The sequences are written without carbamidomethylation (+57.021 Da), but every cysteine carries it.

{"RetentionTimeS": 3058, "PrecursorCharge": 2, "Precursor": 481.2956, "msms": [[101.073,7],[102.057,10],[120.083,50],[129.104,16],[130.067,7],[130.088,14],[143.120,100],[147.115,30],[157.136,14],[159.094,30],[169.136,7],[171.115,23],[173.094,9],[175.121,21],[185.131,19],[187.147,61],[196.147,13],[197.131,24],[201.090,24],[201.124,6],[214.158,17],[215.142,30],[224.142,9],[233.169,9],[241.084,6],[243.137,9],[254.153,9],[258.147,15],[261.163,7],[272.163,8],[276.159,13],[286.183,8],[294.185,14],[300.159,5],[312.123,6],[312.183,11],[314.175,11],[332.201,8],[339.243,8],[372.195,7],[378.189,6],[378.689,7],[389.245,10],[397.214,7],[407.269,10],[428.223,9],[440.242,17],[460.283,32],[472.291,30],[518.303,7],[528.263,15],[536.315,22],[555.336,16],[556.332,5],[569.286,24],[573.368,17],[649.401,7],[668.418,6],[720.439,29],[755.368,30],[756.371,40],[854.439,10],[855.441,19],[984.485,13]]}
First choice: QLFLAIEK, 0.99
Elemental formula: C46H76N10O12; Calculated mass: 960.5644 Da; Explained intensity: 32%; Bonds covered: 6 of 7; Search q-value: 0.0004; Neutral mass: 960.577 Da
Fragment assignments:
y1: 147.115
y2: 276.159
y3: 389.245
y4: 460.283
y5: 573.368
y6: 720.439
y1-H2O: 129.104
y1-NH3: 130.088
y2-H2O: 258.147
b2-H2O: 224.142
b3-NH3: 372.195
b5-H2O: 555.336
b6-H2O: 668.418
a1: 101.073
a2: 214.158
precursor-H2O^2+: 472.291
int AIE: 314.175
int FLA: 332.201
Imm-E: 102.057
Imm-F: 120.083
Probably mixed in: GLTLAEVWEQHR (3+), giving b2 171.115, y1 175.121, b3 272.163, y2 312.183, y3 440.242, y4 569.286, y5 755.368, y6 854.439

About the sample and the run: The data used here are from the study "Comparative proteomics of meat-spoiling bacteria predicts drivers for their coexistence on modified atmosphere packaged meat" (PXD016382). Recorded for this sample: material: bacterial cells; medium: meat simulation medium; time: exponential growth phase. The digestion used trypsin. Fragmentation by HCD; spectra measured on Q Exactive HF-X.